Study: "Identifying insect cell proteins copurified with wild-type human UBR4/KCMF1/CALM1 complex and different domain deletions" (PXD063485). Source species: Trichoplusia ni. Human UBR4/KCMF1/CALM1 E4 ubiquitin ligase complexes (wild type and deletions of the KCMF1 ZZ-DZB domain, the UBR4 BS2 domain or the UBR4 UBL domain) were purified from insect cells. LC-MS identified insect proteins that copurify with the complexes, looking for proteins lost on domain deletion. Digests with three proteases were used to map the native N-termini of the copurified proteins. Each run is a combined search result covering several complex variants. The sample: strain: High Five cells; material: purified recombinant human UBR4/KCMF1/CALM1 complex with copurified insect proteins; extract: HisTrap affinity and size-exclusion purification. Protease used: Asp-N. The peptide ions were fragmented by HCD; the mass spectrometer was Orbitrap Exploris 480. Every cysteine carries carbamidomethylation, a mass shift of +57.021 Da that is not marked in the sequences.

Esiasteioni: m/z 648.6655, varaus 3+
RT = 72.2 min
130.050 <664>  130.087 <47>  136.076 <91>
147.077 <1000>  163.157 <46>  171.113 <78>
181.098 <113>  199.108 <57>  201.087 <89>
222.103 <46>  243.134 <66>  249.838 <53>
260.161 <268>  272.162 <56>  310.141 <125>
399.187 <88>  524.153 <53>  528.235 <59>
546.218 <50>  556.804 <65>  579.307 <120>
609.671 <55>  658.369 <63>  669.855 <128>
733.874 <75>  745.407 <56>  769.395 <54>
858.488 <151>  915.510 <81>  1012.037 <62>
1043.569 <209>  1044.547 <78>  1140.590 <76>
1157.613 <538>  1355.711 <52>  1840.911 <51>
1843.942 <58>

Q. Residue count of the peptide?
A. A total of 18 residues.

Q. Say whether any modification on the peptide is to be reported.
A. No.

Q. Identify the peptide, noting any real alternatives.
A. LGTVMRSLGQNPTEAELQ
ID confidence: near certain
Could also be: none in contention

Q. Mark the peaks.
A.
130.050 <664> [y1-NH3]  130.087 <47> [unassigned]  136.076 <91> [unassigned]
147.077 <1000> [y1]  163.157 <46> [unassigned]  171.113 <78> [b2]
181.098 <113> [int. PT-H2O]  199.108 <57> [int. PT]  201.087 <89> [int. EA]
222.103 <46> [unassigned]  243.134 <66> [y2-NH3]  249.838 <53> [unassigned]
260.161 <268> [y2]  272.162 <56> [b3]  310.141 <125> [unassigned]
399.187 <88> [int. PTEA]  524.153 <53> [unassigned]  528.235 <59> [int. PTEAE]
546.218 <50> [unassigned]  556.804 <65> [unassigned]  579.307 <120> [b11++]
609.671 <55> [unassigned]  658.369 <63> [b6]  669.855 <128> [unassigned]
733.874 <75> [b14-H2O++]  745.407 <56> [b7]  769.395 <54> [b15-H2O++]
858.488 <151> [b8]  915.510 <81> [b9]  1012.037 <62> [unassigned]
1043.569 <209> [b10]  1044.547 <78> [unassigned]  1140.590 <76> [b11-NH3]
1157.613 <538> [b11]  1355.711 <52> [b13]  1840.911 <51> [unassigned]
1843.942 <58> [unassigned]